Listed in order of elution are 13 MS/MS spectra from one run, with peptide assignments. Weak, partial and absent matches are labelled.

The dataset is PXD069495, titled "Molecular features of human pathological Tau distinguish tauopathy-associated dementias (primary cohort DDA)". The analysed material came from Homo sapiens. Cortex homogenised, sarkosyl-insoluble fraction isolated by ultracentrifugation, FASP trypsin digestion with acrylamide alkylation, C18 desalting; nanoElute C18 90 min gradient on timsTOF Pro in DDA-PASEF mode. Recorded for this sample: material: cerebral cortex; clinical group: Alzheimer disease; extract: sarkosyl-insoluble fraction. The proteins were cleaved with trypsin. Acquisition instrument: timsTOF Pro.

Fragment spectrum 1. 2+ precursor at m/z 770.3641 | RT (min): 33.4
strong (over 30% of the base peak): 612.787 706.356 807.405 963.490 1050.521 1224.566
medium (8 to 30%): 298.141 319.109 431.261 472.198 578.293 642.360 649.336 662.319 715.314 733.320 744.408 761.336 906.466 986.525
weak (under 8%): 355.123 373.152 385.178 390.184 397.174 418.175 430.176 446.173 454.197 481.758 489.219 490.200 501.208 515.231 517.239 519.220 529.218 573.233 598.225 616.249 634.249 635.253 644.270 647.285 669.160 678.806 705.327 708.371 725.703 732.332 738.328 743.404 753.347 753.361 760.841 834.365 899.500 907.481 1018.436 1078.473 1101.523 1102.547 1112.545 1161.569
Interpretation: DTVC(pam)SGVTGAM(ox)NVAK (99%)
Matched peaks: {"298.141": "b3-H2O", "319.109": "C(pam)SG internal", "418.175": "VC(pam)SG internal", "431.261": "y4", "490.200": "b4", "578.293": "y5", "612.787": "y12(2+)", "616.249": "b6-H2O", "634.249": "b6", "642.360": "y7-CH4SO", "649.336": "y6", "662.319": "y13(2+)", "705.327": "a7", "706.356": "y7", "715.314": "b7-H2O", "733.320": "b7", "743.404": "y8-CH4SO", "807.405": "y8", "834.365": "b8", "906.466": "y9", "963.490": "y10", "986.525": "y11-CH4SO", "1050.521": "y11", "1224.566": "y12"}

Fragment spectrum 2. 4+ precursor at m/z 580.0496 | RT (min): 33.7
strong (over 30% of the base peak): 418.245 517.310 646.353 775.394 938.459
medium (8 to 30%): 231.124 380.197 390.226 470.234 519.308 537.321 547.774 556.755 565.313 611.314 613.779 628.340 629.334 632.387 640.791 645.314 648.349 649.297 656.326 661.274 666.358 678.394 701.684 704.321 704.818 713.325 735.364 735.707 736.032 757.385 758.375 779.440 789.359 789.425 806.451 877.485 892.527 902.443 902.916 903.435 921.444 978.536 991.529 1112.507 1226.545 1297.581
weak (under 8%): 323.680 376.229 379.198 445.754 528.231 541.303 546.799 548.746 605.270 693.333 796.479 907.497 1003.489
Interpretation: LTGIKHELQANC(pam)YEEVKDR (99%)
Matched peaks: {"323.680": "y5(2+)", "379.198": "y6-H2O(2+)", "390.226": "b7(2+)", "418.245": "y3", "517.310": "y4", "556.755": "y8(2+)", "605.270": "y9-NH3(2+)", "613.779": "y9(2+)", "628.340": "y5-H2O", "632.387": "b6-H2O", "640.791": "y10-NH3(2+)", "646.353": "y5", "649.297": "y10(2+)", "701.684": "y17(3+)", "704.321": "y11-H2O(2+)", "704.818": "y11-NH3(2+)", "713.325": "y11(2+)", "735.364": "y18(3+)", "757.385": "y6-H2O", "758.375": "y6-NH3", "775.394": "y6", "779.440": "b7", "892.527": "b8", "902.916": "y14(2+)", "938.459": "y7", "1112.507": "y8", "1226.545": "y9", "1297.581": "y10"}

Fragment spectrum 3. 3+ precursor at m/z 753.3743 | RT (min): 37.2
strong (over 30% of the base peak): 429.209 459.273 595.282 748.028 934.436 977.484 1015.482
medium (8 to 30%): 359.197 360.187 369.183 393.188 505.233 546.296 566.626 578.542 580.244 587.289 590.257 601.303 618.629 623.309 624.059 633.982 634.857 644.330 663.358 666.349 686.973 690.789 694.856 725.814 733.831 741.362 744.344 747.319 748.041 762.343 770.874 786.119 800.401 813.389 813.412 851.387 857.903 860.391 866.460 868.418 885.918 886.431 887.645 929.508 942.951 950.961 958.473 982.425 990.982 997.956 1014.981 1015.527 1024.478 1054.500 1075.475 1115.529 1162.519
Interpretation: TKEQFGQDGPITVHC(pam)SAGVGR (90%)
Matched peaks: {"359.197": "b3", "429.209": "y8(2+)", "459.273": "y5", "546.296": "y6", "601.303": "b11(2+)", "633.982": "y18(3+)", "886.431": "y17(2+)", "934.436": "b8", "1014.981": "y19(2+)"}

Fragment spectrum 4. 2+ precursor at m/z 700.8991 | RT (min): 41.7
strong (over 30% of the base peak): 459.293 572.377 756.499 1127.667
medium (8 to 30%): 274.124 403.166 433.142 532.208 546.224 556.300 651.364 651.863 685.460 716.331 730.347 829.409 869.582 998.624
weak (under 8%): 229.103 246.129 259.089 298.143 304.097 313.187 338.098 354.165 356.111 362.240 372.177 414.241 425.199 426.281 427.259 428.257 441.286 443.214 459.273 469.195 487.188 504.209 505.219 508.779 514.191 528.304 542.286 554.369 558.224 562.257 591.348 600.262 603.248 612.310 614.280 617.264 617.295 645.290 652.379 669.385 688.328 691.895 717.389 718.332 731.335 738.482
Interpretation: VC(pam)EEIAIIPSKK (99%)
Matched peaks: {"246.129": "a2", "274.124": "b2", "304.097": "C(pam)E internal", "313.187": "PSK internal", "354.165": "EEI-H2O internal", "362.240": "y3", "372.177": "EEI internal", "403.166": "b3", "427.259": "EIAI internal", "433.142": "C(pam)EE internal", "441.286": "y4-H2O", "443.214": "EEIA internal", "459.293": "y4", "504.209": "a4", "514.191": "b4-H2O", "532.208": "b4", "546.224": "C(pam)EEI internal", "554.369": "y5-H2O", "572.377": "y5", "617.295": "a5", "645.290": "b5", "651.364": "y11(2+)", "651.863": "y11(2+)+i", "685.460": "y6", "691.895": "prec-H2O(2+)", "716.331": "b6", "738.482": "y7-H2O", "756.499": "y7", "829.409": "b7", "869.582": "y8", "998.624": "y9", "1127.667": "y10"}

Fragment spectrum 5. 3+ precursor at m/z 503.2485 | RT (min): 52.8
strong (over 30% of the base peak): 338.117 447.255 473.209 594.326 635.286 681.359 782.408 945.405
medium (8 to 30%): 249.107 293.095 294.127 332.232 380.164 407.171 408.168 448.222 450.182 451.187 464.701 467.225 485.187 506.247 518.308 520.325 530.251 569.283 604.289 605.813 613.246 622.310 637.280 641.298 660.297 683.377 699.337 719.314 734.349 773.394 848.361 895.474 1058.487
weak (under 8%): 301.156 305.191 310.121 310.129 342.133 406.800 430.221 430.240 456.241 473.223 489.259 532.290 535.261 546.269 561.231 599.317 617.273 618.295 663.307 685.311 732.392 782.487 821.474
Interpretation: YC(pam)FQITSFDGKK (99%)
Matched peaks: {"310.121": "a2", "332.232": "y3", "338.117": "b2", "447.255": "y4", "448.222": "FDGK internal", "450.182": "C(pam)FQ internal", "451.187": "TSFD internal", "485.187": "b3", "594.326": "y5", "613.246": "b4", "681.359": "y6", "782.408": "y7"}
Likely interfering peptide: LGPLALPEDHYER (3+, m/z 503.93): y3 467.225, y4 604.289, y5 719.314, y6 848.361, y7 945.405, y8 1058.487

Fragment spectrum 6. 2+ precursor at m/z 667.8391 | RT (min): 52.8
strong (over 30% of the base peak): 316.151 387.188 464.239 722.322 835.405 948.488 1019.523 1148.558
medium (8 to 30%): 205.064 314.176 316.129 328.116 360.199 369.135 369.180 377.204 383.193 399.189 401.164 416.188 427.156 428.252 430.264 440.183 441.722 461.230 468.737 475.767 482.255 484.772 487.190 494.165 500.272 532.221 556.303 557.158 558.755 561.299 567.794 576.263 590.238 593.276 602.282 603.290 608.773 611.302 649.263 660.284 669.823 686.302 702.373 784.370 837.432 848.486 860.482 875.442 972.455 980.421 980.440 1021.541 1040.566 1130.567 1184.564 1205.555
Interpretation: SVEAILEESTEK (99%)
Matched peaks: {"316.151": "b3", "369.180": "b4-H2O", "377.204": "y3", "387.188": "b4", "464.239": "y4", "482.255": "b5-H2O", "500.272": "b5", "593.276": "y5", "722.322": "y6", "835.405": "y7", "948.488": "y8", "1019.523": "y9", "1130.567": "y10-H2O", "1148.558": "y10"}

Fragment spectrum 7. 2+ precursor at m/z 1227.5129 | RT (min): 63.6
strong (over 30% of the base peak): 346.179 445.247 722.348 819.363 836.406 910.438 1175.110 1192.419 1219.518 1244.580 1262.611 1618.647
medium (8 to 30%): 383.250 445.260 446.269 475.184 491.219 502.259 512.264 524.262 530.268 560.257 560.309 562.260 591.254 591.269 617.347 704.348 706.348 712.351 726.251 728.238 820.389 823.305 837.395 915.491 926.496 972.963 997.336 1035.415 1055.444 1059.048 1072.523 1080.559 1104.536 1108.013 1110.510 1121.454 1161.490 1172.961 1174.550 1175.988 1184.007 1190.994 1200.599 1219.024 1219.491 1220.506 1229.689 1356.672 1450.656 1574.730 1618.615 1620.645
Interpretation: TIMVNYNPETVSTDYDM(ox)C(pam)DR (90%)
Matched peaks: {"346.179": "b3", "445.247": "b4", "704.348": "b6-H2O", "722.348": "b6", "726.251": "y5", "819.363": "b7-NH3", "836.406": "b7", "1192.419": "y9", "1219.024": "prec-NH3(2+)", "1219.518": "prec-NH3(2+)+i", "1244.580": "b11-H2O", "1262.611": "b11", "1618.647": "y13"}

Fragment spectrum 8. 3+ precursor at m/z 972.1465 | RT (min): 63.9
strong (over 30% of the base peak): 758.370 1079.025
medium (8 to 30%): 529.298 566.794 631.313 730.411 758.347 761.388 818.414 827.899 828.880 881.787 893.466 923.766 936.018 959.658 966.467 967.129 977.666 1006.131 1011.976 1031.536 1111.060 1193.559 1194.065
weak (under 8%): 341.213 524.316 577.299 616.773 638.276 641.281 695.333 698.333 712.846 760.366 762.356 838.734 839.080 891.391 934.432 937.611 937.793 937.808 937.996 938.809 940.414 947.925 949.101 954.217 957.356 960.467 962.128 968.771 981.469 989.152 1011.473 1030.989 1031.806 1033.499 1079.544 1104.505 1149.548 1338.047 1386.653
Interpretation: LATDKNDPHLC(pam)DFIETHYLNEQVK (90%)
Matched peaks: {"529.298": "b5", "730.411": "y6", "758.370": "b7", "762.356": "b13-H2O(2+)", "827.899": "b14(2+)", "893.466": "y7", "934.432": "b16-NH3(2+)", "966.467": "prec-NH3(3+)", "1011.473": "b17(2+)", "1011.976": "b17(2+)+i", "1079.025": "y17(2+)", "1149.548": "b19(2+)", "1193.559": "y19(2+)", "1194.065": "y19(2+)+i"}

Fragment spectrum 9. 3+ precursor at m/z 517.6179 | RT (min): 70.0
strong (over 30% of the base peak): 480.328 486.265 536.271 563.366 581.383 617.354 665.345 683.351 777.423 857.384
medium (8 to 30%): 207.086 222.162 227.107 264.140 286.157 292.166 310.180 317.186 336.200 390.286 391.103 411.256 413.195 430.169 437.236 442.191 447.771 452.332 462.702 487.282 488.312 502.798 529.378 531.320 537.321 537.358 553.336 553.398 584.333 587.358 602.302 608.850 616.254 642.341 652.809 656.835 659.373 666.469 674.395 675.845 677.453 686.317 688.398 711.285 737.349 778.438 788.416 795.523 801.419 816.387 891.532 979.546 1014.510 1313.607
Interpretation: RIPLTIC(pam)FPEYK (99%)
Matched peaks: {"292.166": "y2-H2O", "310.180": "y2", "480.328": "b4", "536.271": "y4", "563.366": "b5-H2O", "581.383": "b5", "683.351": "y5", "857.384": "y6"}

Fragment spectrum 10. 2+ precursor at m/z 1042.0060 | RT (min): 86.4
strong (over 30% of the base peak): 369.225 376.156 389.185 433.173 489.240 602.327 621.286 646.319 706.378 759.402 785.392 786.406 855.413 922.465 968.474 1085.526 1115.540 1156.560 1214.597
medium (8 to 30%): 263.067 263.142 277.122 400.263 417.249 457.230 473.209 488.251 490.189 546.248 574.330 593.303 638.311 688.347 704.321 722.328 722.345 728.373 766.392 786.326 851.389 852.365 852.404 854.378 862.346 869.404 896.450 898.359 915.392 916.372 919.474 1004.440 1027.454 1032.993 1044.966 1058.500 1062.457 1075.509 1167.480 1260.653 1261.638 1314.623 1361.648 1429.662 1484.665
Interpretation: YETNLTFVGC(pam)VGMLDPPR (90%)
Matched peaks: {"369.225": "y3", "376.156": "b3-H2O", "490.189": "b4-H2O", "621.286": "b5", "704.321": "b6-H2O", "722.328": "b6", "728.373": "y6", "785.392": "y7", "851.389": "b7-H2O", "852.365": "b7-NH3", "869.404": "b7", "968.474": "b8", "1032.993": "prec-H2O(2+)", "1058.500": "y9", "1115.540": "y10", "1214.597": "y11", "1361.648": "y12"}

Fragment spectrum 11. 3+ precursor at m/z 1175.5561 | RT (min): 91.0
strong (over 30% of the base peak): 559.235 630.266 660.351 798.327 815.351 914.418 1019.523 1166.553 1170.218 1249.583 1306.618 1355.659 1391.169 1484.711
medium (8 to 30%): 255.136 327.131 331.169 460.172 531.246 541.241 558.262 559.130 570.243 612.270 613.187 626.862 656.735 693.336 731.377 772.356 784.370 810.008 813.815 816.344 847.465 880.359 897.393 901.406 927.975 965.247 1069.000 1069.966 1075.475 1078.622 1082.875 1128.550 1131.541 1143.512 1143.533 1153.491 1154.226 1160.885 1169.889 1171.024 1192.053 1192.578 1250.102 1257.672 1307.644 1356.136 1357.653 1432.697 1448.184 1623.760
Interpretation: AEGSDVANAVLDGADC(pam)IM(ox)LSGETAKGDYPLEAVR (90%)
Matched peaks: {"327.131": "b4-H2O", "460.172": "b5", "559.235": "b6", "612.270": "b7-H2O", "630.266": "b7", "660.351": "y12(2+)", "798.327": "b9-NH3", "815.351": "b9", "847.465": "y7", "897.393": "b10-NH3", "914.418": "b10", "1019.523": "y9", "1154.226": "prec-CH4SO(3+)", "1169.889": "prec-NH3(3+)", "1170.218": "prec-NH3(3+)+i", "1192.053": "y22(2+)", "1249.583": "y23(2+)", "1355.659": "y25(2+)", "1391.169": "y26(2+)", "1448.184": "y27(2+)"}

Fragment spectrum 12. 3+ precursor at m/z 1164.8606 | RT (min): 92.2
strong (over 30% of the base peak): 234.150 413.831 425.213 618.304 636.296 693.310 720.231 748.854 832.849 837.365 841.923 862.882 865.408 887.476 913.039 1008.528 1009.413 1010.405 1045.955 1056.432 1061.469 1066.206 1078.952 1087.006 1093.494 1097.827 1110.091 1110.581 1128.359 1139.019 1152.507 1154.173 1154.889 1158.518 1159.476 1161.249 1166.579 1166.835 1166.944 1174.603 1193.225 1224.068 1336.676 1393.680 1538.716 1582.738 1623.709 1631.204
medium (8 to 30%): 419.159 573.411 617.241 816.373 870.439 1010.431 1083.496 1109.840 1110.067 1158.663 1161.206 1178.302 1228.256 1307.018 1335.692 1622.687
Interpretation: EC(pam)EHC(pam)DC(pam)LQGFQLTHSLGGGTGSGMGTLLISK (60%); else another sequence or form (40%)
Matched peaks: {"887.476": "y19(2+)", "1110.067": "y23(2+)", "1335.692": "y15"}

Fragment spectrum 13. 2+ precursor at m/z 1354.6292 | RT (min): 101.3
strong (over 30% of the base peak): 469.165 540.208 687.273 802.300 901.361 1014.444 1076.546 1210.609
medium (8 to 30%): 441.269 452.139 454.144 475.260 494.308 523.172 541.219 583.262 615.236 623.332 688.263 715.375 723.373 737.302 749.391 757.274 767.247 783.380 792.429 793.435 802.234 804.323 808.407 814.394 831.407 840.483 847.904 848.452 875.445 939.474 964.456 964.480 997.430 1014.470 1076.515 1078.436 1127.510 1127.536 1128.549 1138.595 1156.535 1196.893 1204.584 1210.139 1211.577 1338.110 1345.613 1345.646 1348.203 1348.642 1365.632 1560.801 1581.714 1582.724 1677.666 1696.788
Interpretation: (pyro)-QNQDAFDVIITDSSDPMGPAESLFK (90%)
Matched peaks: {"441.269": "DVII internal", "452.139": "b4-NH3", "469.165": "b4", "523.172": "b5-NH3", "540.208": "b5", "623.332": "y5", "687.273": "b6", "802.300": "b7", "847.904": "y16(2+)", "848.452": "y8", "901.361": "b8", "997.430": "b9-NH3", "1014.444": "b9", "1076.515": "y20-NH3(2+)", "1076.546": "y10", "1127.536": "b10", "1128.549": "b10+i", "1211.577": "b11-NH3", "1345.613": "prec-H2O(2+)", "1365.632": "y13", "1581.714": "y15", "1582.724": "y15+i"}